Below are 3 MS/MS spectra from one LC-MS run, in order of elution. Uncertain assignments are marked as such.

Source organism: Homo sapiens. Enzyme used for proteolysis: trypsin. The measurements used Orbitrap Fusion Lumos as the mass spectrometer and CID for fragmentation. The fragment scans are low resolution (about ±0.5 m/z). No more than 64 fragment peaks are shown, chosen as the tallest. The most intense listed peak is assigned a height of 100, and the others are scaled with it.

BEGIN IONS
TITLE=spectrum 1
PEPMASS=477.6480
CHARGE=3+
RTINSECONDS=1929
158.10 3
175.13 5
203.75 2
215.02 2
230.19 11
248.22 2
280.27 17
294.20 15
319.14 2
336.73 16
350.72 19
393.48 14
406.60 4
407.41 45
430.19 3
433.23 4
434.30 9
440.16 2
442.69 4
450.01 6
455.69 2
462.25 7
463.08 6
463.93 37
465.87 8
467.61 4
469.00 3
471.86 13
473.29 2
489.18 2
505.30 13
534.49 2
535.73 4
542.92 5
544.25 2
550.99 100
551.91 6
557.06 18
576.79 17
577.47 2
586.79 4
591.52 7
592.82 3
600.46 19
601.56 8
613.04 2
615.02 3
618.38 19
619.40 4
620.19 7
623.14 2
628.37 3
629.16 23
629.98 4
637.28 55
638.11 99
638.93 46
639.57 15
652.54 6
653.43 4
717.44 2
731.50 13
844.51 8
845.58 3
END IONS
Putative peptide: [TMT6plex]-K[TMT6plex]ILIWSGR
Probability: 0.99
Not ruled out: none in contention
Labelled peaks: 158.10 y1-17 | 175.13 y1 | 294.20 b1^2+ | 350.72 b2^2+ | 407.41 b3^2+ | 463.93 b4^2+ | 471.86 p-18^3+ | 505.30 y4 | 557.06 b5^2+ | 600.46 b6^2+ | 618.38 y5 | 619.40 y5 iso1 | 629.16 b7^2+ | 731.50 y6 | 844.51 y7 | 845.58 y7 iso1

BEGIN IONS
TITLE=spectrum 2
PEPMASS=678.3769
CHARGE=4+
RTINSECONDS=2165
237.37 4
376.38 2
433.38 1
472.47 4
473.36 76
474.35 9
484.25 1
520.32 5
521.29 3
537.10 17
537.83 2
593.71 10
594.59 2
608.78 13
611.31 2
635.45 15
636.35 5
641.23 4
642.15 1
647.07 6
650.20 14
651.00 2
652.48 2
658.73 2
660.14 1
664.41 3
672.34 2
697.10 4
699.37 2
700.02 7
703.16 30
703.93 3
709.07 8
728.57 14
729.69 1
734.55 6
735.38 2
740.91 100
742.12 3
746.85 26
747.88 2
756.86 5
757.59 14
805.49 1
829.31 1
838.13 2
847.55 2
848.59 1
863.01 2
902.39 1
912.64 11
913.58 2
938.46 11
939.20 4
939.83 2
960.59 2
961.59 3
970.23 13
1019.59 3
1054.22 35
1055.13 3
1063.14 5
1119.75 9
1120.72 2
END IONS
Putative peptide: [TMT6plex]-FSM[Oxidation]PGFK[TMT6plex]GEGPDVDVSLPK[TMT6plex]
Probability: 0.99
Not ruled out: none in contention
Labelled peaks: 237.37 y2^2+ | 473.36 y2 | 474.35 y2 iso1 | 635.45 b7^2+ | 728.57 b9^2+ | 756.86 b10^2+ | 912.64 b13^2+ or b6 | 970.23 b14^2+ | 1019.59 b15^2+ | 1054.22 b16-18^2+ | 1063.14 b16^2+ | 1119.75 b17^2+

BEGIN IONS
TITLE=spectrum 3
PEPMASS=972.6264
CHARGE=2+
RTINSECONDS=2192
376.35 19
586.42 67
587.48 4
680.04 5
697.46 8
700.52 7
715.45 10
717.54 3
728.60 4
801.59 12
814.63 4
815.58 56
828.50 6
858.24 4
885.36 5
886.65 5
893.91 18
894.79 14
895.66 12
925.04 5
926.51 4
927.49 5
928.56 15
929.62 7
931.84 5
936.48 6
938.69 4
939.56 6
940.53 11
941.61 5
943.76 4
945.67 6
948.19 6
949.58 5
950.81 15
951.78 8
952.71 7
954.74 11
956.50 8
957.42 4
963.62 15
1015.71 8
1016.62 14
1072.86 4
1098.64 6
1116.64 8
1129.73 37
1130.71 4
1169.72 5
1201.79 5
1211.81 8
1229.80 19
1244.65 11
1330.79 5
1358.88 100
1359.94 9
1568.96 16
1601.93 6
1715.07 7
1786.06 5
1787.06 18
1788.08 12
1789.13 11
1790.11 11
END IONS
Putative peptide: [TMT6plex]-IK[TMT6plex]DLSTIEPLK[TMT6plex]
Probability: 0.75
Not ruled out: [TMT6plex]-LK[TMT6plex]DISTLEPLK[TMT6plex] (confidence 0.20)
Labelled peaks for the first candidate: 376.35 y1 | 586.42 y3 | 587.48 y3 iso1 | 697.46 y4-18 | 700.52 b2 | 715.45 y4 | 801.59 y10^2+ | 815.58 b3 | 828.50 y5 | 928.56 b4 | 963.62 p-18^2+ | 1015.71 b5 | 1016.62 y7 | 1098.64 b6-18 | 1116.64 b6 | 1129.73 y8 | 1130.71 y8 iso1 | 1201.79 a7 | 1211.81 b7-18 | 1229.80 b7 | 1244.65 y9 | 1330.79 a8 | 1358.88 b8 | 1359.94 b8 iso1 | 1568.96 b10 | 1601.93 y10